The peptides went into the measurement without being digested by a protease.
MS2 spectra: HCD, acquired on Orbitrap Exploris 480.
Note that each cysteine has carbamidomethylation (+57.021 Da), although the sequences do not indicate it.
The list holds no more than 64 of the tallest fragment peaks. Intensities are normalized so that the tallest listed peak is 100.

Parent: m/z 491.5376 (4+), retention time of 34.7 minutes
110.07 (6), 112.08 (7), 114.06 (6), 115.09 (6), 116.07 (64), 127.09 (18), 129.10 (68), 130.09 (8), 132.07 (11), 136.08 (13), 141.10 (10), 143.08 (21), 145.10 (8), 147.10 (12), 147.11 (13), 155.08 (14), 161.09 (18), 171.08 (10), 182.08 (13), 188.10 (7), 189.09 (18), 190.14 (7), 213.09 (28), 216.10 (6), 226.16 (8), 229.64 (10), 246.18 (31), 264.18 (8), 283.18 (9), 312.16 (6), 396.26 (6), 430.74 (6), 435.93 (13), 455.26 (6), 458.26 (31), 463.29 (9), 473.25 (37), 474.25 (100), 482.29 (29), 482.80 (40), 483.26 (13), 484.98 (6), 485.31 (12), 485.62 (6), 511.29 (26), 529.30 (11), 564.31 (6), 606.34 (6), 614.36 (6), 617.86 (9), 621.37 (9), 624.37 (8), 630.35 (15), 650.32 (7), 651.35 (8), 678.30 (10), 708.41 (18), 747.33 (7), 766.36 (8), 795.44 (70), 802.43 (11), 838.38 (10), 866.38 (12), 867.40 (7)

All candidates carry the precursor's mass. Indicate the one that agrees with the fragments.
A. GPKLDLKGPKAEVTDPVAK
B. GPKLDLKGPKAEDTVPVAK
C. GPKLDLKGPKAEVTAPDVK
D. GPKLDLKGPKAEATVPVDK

C - GPKLDLKGPKAEVTAPDVK. Matches (b and y ions) = 10 for A, 9 for B, 13 for C and 11 for D.

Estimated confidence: high, 99%
Identified fragments:
147.11 y1
246.18 y2
458.26 y4
229.64 y4^2+
529.30 y5
630.35 y6
606.34 y12^2+
155.08 b2
283.18 b3
396.26 b4
511.29 b5
624.37 b6
617.86 b12^2+
129.10 y1-H2O
130.09 y1-NH3
127.09 a2
312.16 int. PDV